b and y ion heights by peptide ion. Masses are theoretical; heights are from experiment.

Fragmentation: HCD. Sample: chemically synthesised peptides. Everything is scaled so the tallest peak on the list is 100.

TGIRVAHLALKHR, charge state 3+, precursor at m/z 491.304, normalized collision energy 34
159.076	2	b(2)
175.119	34	y(1)
220.640	2	y(3)^2
277.182	6	y(4)^2
299.687	2	b(6)^2
312.178	20	y(2)
312.701	14	y(5)^2
368.217	91	b(7)^2
369.243	22	y(6)^2
424.759	34	b(8)^2
428.262	4	b(4)
437.772	6	y(7)^2
440.273	35	y(3)
460.277	29	b(9)^2
473.291	1	y(8)^2
516.819	3	b(10)^2
522.825	2	y(9)^2
527.330	3	b(5)
553.357	57	y(4)
580.867	2	b(11)^2
598.367	43	b(6)
600.875	1	y(10)^2
624.394	100	y(5)
649.396	2	b(12)^2
657.417	3	y(11)^2
685.928	8	y(12)^2
735.426	68	b(7)
737.478	30	y(6)
848.510	3	b(8)
874.537	1	y(7)
919.547	2	b(9)
1032.631	1	b(10)
1160.726	2	b(11)

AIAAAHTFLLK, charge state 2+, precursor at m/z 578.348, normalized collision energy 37
147.113	59	y(1)
185.128	100	b(2)
256.166	53	b(3)
260.197	33	y(2)
268.153	7	b(6)^2
327.203	11	b(4)
373.281	10	y(3)
379.732	22	y(6)^2
398.240	4	b(5)
415.250	13	y(7)^2
450.769	13	y(8)^2
486.287	20	y(9)^2
520.349	22	y(4)
535.299	7	b(6)
542.829	2	y(10)^2
621.397	32	y(5)
636.346	9	b(7)
758.456	26	y(6)
783.415	15	b(8)
829.493	23	y(7)
896.499	8	b(9)
900.530	19	y(8)
971.567	46	y(9)

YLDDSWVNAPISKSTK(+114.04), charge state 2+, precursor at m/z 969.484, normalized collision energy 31
261.156	36	y(1)
277.155	16	b(2)
362.203	13	y(2)
392.182	8	b(3)
449.235	12	y(3)
507.209	10	b(4)
577.330	13	y(4)
594.241	8	b(5)
664.362	35	y(5)
777.446	4	y(6)
780.320	9	b(6)
874.499	100	y(7)
879.388	7	b(7)
945.536	35	y(8)
993.431	5	b(8)
1059.579	65	y(9)
1064.468	14	b(9)
1158.648	31	y(10)
1344.727	12	y(11)
1431.759	6	y(12)

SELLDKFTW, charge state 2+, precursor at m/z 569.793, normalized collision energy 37
205.097	25	y(1)
217.082	100	b(2)
306.145	14	y(2)
330.166	24	b(3)
405.213	3	y(6)^2
443.250	3	b(4)
453.213	3	y(3)
558.277	2	b(5)
581.308	9	y(4)
696.335	18	y(5)
809.419	12	y(6)
833.440	6	b(7)
922.503	4	y(7)
934.488	3	b(8)

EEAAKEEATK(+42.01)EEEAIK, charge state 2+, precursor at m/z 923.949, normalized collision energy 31
147.113	40	y(1)
259.092	45	b(2)
260.197	12	y(2)
330.130	63	b(3)
331.234	24	y(3)
401.167	26	b(4)
460.277	26	y(4)
565.272	8	b(10)^2
589.319	14	y(5)
658.304	27	b(6)
718.362	28	y(6)
723.870	35	y(12)^2
759.388	30	y(13)^2
787.347	9	b(7)
794.355	8	b(14)^2
794.907	51	y(14)^2
859.428	10	y(15)^2
888.467	28	y(7)
989.515	49	y(8)
1060.552	46	y(9)
1129.537	13	b(10)
1189.595	57	y(10)
1258.580	10	b(11)
1318.637	100	y(11)
1446.732	34	y(12)

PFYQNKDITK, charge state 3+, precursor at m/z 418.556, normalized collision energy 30
147.113	100	y(1)
245.128	55	b(2)
248.160	60	y(2)
361.245	27	y(3)
408.192	16	b(3)
423.738	11	y(7)^2
447.211	39	b(7)^2
476.271	50	y(4)
503.753	6	b(8)^2
505.269	63	y(8)^2
536.250	8	b(4)
578.803	76	y(9)^2
604.366	25	y(5)
650.293	5	b(5)
718.409	42	y(6)
846.468	31	y(7)
893.415	6	b(7)
1009.531	5	y(8)

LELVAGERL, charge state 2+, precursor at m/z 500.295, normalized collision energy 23
132.102	2	y(1)
243.134	90	b(2)
288.203	2	y(2)
356.218	48	b(3)
379.232	12	y(7)^2
417.246	3	y(3)
434.748	3	b(8)^2
443.753	3	y(8)^2
455.286	17	b(4)
474.267	40	y(4)
526.324	7	b(5)
545.304	99	y(5)
644.373	62	y(6)
757.457	100	y(7)
868.489	3	b(8)
886.499	13	y(8)

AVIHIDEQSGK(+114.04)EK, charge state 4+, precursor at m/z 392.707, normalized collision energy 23
147.113	10	y(1)
171.113	54	b(2)
211.132	1	b(4)^2
259.650	8	y(3)^2
276.155	19	y(2)
284.197	1	b(3)
288.161	7	y(4)^2
325.187	2	b(6)^2
331.677	20	y(5)^2
389.708	10	b(7)^2
395.706	3	y(6)^2
421.256	8	b(4)
428.877	14	y(10)^3
453.738	7	b(8)^2
466.572	78	y(11)^3
497.254	5	b(9)^2
499.595	22	y(12)^3
517.741	5	y(8)^2
518.293	45	y(3)
534.340	2	b(5)
574.283	12	y(9)^2
575.315	85	y(4)
649.367	9	b(6)
662.347	100	y(5)
778.409	14	b(7)
790.405	4	y(6)
906.468	2	b(8)
1034.475	3	y(8)